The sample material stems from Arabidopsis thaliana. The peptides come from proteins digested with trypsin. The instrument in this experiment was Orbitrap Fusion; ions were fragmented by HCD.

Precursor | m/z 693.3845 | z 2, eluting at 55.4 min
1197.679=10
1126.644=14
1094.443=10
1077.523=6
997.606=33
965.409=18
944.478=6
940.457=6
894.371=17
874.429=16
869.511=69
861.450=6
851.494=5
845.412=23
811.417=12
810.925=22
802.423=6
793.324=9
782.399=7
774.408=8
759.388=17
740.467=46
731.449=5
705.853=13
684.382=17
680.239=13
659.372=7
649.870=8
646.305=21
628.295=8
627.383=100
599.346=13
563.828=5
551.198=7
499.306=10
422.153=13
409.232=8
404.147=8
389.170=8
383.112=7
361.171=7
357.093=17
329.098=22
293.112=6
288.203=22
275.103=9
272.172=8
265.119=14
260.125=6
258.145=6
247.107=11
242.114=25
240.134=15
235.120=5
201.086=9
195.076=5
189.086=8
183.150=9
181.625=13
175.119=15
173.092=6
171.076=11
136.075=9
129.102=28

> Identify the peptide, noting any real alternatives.
- STAEKEIPIELR (prob. 99%)

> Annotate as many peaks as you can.
171.076,b2-H2O
173.092,TA internal
175.119,y1
189.086,b2
201.086,AE internal
240.134,EK-H2O internal
242.114,b3-H2O
258.145,EK internal
260.125,b3
288.203,y2
361.171,a4
389.170,b4
499.306,y8^2
563.828,y9^2
599.346,y10^2
627.383,y5
628.295,b6-H2O
646.305,b6
649.870,y11^2
684.382,p-H2O^2
740.467,y6
759.388,b7
851.494,y7-H2O
869.511,y7
997.606,y8
1126.644,y9
1197.679,y10

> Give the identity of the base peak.
Ion: y5. m/z: 627.383. Corresponds to the last 5 residues (PIELR), charge 1+.

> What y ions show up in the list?
y1, y2, y5, y6, y7, y8, y9, y10 and y11.

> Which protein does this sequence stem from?
3-hydroxyacyl-[acyl-carrier-protein] dehydratase (At5g10160, Q9LX13), residues 56 to 67.